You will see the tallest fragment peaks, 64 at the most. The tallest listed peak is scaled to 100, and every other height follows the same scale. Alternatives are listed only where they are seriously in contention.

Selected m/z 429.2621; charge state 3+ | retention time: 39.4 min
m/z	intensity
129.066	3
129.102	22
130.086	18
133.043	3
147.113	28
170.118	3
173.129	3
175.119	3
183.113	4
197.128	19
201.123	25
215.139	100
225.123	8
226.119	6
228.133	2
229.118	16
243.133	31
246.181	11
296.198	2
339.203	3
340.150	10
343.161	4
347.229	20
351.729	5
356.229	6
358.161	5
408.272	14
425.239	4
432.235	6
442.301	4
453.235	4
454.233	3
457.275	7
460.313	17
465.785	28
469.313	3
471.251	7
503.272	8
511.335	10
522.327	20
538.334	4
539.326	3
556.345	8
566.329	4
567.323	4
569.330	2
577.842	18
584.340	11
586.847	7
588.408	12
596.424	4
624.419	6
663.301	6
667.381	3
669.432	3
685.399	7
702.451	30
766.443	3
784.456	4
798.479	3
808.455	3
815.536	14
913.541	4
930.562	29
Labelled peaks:
y1	147.113
y2	246.181
y3	347.229
y4	460.313
y5	588.408
y6	702.451
y6++	351.729
y7	815.536
y7++	408.272
y8	930.562
y8++	465.785
y9++	522.327
y10++	586.847
b2	243.133
y1-H2O	129.102
y1-NH3	130.086
y4-H2O	442.301
y8-NH3	913.541
y8-NH3++	457.275
y10-H2O++	577.842
b2-H2O	225.123
b4-H2O	453.235
b7-H2O	808.455
a2	215.139
int(TV-CO)	173.129
int(TV-H2O)	183.113
int(TV)	201.123
int(IN)	228.133
int(ID)	229.118
int(EID-H2O)	340.150
int(DIN)	343.161
int(INK)	356.229
int(EID)	358.161
int(INKI)	469.313
Proposed sequence: LEIDINKITVK
ID confidence: 0.99
Modified residues: none; Chemical formula: C58H104N14O18; Calculated monoisotopic mass: 1284.7653 Da; Error: -0.6 ppm; Bond coverage: 10 of 10; Observed mass: 1284.764 Da
Likely interfering peptide: ARLLGLC[Carbamidomethyl]AWAR, 3+, precursor 429.58. Ions: y1 175.119, y3 432.235, y4 503.272, b5 511.335, b6 624.419, y5 663.301

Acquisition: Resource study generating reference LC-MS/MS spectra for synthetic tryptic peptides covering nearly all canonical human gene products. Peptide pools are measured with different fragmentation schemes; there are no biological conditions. The spectra were recorded with HCD fragmentation. Source: synthetic peptides.